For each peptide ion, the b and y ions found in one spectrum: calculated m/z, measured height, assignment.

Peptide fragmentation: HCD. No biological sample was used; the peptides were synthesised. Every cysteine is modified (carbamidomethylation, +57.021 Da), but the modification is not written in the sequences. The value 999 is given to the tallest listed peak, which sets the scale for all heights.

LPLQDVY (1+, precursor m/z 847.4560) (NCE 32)
182.081;149 [y1]
211.144;999 [b2]
281.150;67 [y2]
324.228;270 [b3]
396.177;13 [y3]
452.287;419 [b4]
524.235;108 [y4]
567.314;945 [b5]
666.382;283 [b6]
734.372;283 [y6]

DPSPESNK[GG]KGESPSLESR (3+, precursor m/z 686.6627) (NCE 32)
175.119;20 [y1]
213.087;220 [b2]
262.151;120 [y2]
300.119;210 [b3]
344.685;70 [y6++]
388.201;20 [y7++]
391.194;30 [y3]
504.278;20 [y4]
545.280;40 [y10++]
591.310;50 [y5]
666.349;50 [y11++]
688.362;270 [y6]
723.371;60 [y12++]
766.887;250 [y13++]
775.394;180 [y7]
831.408;130 [y14++]
879.934;999 [y15++]
904.437;60 [y8]
923.451;310 [y16++]
961.458;350 [y9]
969.427;10 [b8]
971.977;10 [y17++]
1089.553;110 [y10]
1331.691;20 [y11]

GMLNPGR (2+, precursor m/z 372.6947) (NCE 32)
175.119;270 [y1]
189.069;270 [b2]
232.140;40 [y2]
302.153;30 [b3]
329.193;999 [y3]
443.236;639 [y4]
556.320;849 [y5]

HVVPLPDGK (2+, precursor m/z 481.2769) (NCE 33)
147.113;80 [y1]
204.134;639 [y2]
237.135;979 [b2]
313.679;10 [y6++]
319.161;80 [y3]
336.203;559 [b3]
416.214;999 [y4]
433.256;30 [b4]
529.298;80 [y5]
546.340;200 [b5]
626.351;669 [y6]
725.419;789 [y7]
758.420;90 [b7]
815.441;20 [b8]
824.488;150 [y8]

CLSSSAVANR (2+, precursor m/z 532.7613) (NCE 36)
175.119;110 [y1]
274.122;140 [b2]
289.162;30 [y2]
360.199;100 [y3]
361.154;90 [b3]
459.267;90 [y4]
530.305;120 [y5]
617.337;190 [y6]
704.369;260 [y7]
791.401;999 [y8]
904.485;70 [y9]

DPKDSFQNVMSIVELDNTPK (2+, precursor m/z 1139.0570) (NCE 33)
147.113;120 [y1]
213.087;80 [b2]
244.166;709 [y2]
341.182;270 [b3]
345.213;120 [y3]
456.209;110 [b4]
459.256;300 [y4]
543.241;90 [b5]
574.283;170 [y5]
687.367;250 [y6]
690.309;70 [b6]
731.356;20 [b13++]
816.410;250 [y7]
818.368;100 [b7]
852.419;20 [b15++]
915.478;270 [y8]
932.411;40 [b8]
1028.562;130 [y9]
1031.479;130 [b9]
1033.017;150 [y18++]
1081.544;999 [y19++]
1115.594;280 [y10]
1246.635;430 [y11]
1345.703;150 [y12]
1459.746;170 [y13]
1587.805;40 [y14]
1821.905;30 [y16]
1936.932;20 [y17]

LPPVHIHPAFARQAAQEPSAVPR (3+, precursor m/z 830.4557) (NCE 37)
175.119;122 [y1]
211.144;189 [b2]
272.172;162 [y2]
308.197;95 [b3]
378.206;54 [y7++]
407.265;67 [b4]
544.324;149 [b5]
626.362;459 [y6]
657.408;81 [b6]
755.405;95 [y7]
848.450;864 [y16++]
916.979;837 [y17++]
954.500;54 [y9]
973.521;405 [y18++]
1025.537;67 [y10]
1042.051;513 [y19++]
1091.585;189 [y20++]
1140.111;999 [y21++]
1153.596;54 [y11]

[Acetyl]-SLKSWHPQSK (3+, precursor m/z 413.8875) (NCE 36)
147.113;250 [y1]
230.132;230 [y4++]
234.145;360 [y2]
298.661;110 [y5++]
362.203;170 [y3]
391.203;60 [b6++]
435.217;60 [y7++]
458.261;110 [b4]
459.256;999 [y4]
596.315;80 [y5]
781.399;80 [b6]
782.394;90 [y6]
869.426;140 [y7]

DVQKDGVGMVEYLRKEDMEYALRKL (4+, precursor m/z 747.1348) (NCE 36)
132.102;133 [y1]
215.103;533 [b2]
260.197;200 [y2]
300.713;89 [y5++]
343.161;178 [b3]
382.245;200 [y6++]
416.298;133 [y3]
471.256;44 [b4]
512.286;111 [y8++]
529.382;400 [y4]
586.283;155 [b5]
600.419;932 [y5]
609.998;44 [y14+++]
643.305;155 [b6]
654.991;89 [b17+++]
686.035;67 [y16+++]
742.373;111 [b7]
748.722;155 [y18+++]
763.482;999 [y6]
799.394;377 [b8]
800.752;67 [y20+++]
832.961;222 [y13++]
839.094;89 [y21+++]
881.793;355 [y22+++]
892.525;355 [y7]
914.493;755 [y14++]
930.435;244 [b9]
979.014;999 [y15++]
1023.566;400 [y8]
1028.548;688 [y16++]
1094.069;133 [y17++]
1122.579;710 [y18++]
1138.593;89 [y9]
1200.624;133 [y20++]
1258.138;178 [y21++]
1267.635;67 [y10]
1395.730;44 [y11]

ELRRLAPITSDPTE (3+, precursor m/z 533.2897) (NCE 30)
148.060;340 [y1]
249.108;40 [y2]
346.161;50 [y3]
475.301;50 [b8++]
525.825;20 [b9++]
569.341;40 [b10++]
626.854;999 [b11++]
675.380;110 [b12++]
725.904;170 [b13++]